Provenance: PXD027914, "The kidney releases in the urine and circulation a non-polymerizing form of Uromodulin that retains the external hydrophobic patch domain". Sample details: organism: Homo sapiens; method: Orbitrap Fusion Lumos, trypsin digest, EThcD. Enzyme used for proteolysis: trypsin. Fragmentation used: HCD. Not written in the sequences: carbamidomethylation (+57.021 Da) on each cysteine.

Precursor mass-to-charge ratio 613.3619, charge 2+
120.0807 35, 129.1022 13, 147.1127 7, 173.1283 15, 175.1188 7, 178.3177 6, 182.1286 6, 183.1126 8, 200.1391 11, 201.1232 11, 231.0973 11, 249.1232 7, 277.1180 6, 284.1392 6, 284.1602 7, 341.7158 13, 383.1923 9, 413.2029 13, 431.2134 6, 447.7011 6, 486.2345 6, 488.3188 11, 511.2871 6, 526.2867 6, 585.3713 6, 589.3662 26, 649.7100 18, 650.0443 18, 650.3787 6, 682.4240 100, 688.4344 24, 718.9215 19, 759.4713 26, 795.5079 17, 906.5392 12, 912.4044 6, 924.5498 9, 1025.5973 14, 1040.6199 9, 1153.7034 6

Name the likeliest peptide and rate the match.
SLTELPPLLSR (confidence 0.99)

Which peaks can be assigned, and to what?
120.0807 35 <?>, 129.1022 13 <?>, 147.1127 7 <?>, 173.1283 15 <a2>, 175.1188 7 <y1>, 178.3177 6 <?>, 182.1286 6 <?>, 183.1126 8 <b2-H2O>, 200.1391 11 <?>, 201.1232 11 <b2>, 231.0973 11 <internal TE>, 249.1232 7 <?>, 277.1180 6 <?>, 284.1392 6 <?>, 284.1602 7 <b3-H2O>, 341.7158 13 <y6++>, 383.1923 9 <?>, 413.2029 13 <b4-H2O>, 431.2134 6 <b4>, 447.7011 6 <?>, 486.2345 6 <?>, 488.3188 11 <y4>, 511.2871 6 <?>, 526.2867 6 <b5-H2O>, 585.3713 6 <y5>, 589.3662 26 <?>, 649.7100 18 <?>, 650.0443 18 <?>, 650.3787 6 <?>, 682.4240 100 <y6>, 688.4344 24 <?>, 718.9215 19 <?>, 759.4713 26 <?>, 795.5079 17 <y7>, 906.5392 12 <y8-H2O>, 912.4044 6 <?>, 924.5498 9 <y8>, 1025.5973 14 <y9>, 1040.6199 9 <?>, 1153.7034 6 <?>

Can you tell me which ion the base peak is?
The peak at m/z 682.4240 is the ion y6, which here means the last 6 residues (PPLLSR), charge 1+.

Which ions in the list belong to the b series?
b2 and b4.

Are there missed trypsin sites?
None were missed.

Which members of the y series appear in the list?
y1, y4, y5, y6, y7, y8 and y9.